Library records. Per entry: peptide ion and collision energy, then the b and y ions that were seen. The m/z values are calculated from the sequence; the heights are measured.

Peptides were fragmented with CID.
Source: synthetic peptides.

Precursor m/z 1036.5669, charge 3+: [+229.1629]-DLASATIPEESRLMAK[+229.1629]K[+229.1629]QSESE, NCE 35
345.197 28 b1
451.167 1 y4
458.281 17 b2
529.318 17 b3
579.226 2 y5
616.350 12 b4
682.893 6 y8++
687.387 15 b5
748.413 4 y9++
750.399 14 b12++
788.435 29 b6
804.955 5 y10++
806.941 14 b13++
872.461 14 b14++
883.006 42 y11++
901.519 37 b7
907.980 8 b15++
926.522 100 y12++
936.484 16 y6
991.043 55 y13++
998.572 7 b8
1055.564 3 y14++
1086.609 9 b16++
1104.091 84 y15++
1127.615 13 b9
1160.633 23 y16++
1211.157 28 y17++
1246.675 22 y18++
1256.657 18 b10
1265.238 7 b17++
1290.191 28 y19++
1293.741 8 y7
1325.710 40 y20++
1329.267 4 b18++
1343.689 4 b11
1364.779 11 y8
1382.252 64 y21++
1437.304 4 b20++
1480.820 4 b21++
1495.819 4 y9
1499.790 1 b12
1608.903 5 y10
1612.874 2 b13
1852.036 2 y12

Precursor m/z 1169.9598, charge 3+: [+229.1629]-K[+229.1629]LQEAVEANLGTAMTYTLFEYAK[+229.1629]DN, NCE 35
479.310 7 b4++
514.829 7 b5++
558.282 5 y7++
564.363 21 b6++
587.428 7 b1
605.346 26 y3
614.824 5 y8++
628.884 24 b7++
664.403 25 b8++
665.348 8 y9++
676.383 21 y4
700.512 8 b2
721.424 46 b9++
746.880 3 y10++
777.966 44 b10++
797.404 7 y11++
806.477 40 b11++
828.571 9 b3
839.446 53 y5
857.001 38 b12++
862.924 4 y12++
892.520 85 b13++
898.442 2 y13++
948.966 11 y14++
957.613 59 b4
968.489 79 y6
977.477 7 y15++
1008.564 36 b15++
1028.651 11 b5
1034.019 19 y16++
1090.095 30 b16++
1115.557 100 y7
1126.559 75 y18++
1127.719 29 b6
1140.619 87 b17++
1191.080 2 y19++
1197.161 34 b18++
1228.641 38 y8
1240.615 2 y20++
1256.761 26 b7
1270.695 43 b19++
1276.133 3 y21++
1327.799 21 b8
1329.689 49 y9
1335.217 89 b20++
1404.684 2 y23++
1416.748 58 b21++
1441.842 13 b9
1452.267 28 b22++
1461.226 14 y24++
1492.752 32 y10
1554.926 20 b10
1593.800 18 y11
1611.947 7 b11
1630.896 2 b23++
1712.995 5 b12
1724.840 29 y12
1784.032 5 b13
1795.877 13 y13
1896.925 4 y14
1915.072 7 b14
1953.947 10 y15

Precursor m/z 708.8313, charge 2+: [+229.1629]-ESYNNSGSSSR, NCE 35
262.151 7 y2
349.183 4 y3
359.213 54 b1
436.215 6 y4
446.245 27 b2
493.237 14 y5
529.729 2 y10++
580.269 22 y6
609.308 25 b3
694.311 81 y7
723.351 32 b4
808.354 30 y8
837.394 40 b5
924.426 29 b6
971.418 33 y9
981.448 27 b7
1058.450 100 y10
1068.479 29 b8
1155.512 18 b9
1242.544 32 b10

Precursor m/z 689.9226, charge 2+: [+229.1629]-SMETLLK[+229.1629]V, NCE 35
317.202 10 b1
448.243 8 b2
475.344 26 y2
577.285 24 b3
588.428 21 y3
631.383 100 b7++
678.333 10 b4
701.512 8 y4
791.417 18 b5
802.560 23 y5
904.501 21 b6
931.603 10 y6
1062.643 10 y7

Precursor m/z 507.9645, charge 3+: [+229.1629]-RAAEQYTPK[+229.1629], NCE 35
229.158 3 b2++
237.168 14 y2++
264.676 3 b3++
287.692 2 y3++
329.198 30 b4++
369.223 2 y4++
376.276 54 y1
386.271 5 b1
393.227 29 b5++
433.253 3 y5++
457.308 4 b2
473.328 100 y2
474.759 47 b6++
497.774 5 y6++
525.282 51 b7++
528.346 2 b3
573.809 38 b8++
574.376 23 y3
657.388 7 b4
737.440 6 y4
785.447 7 b5
865.498 4 y5
948.510 3 b6
1049.558 4 b7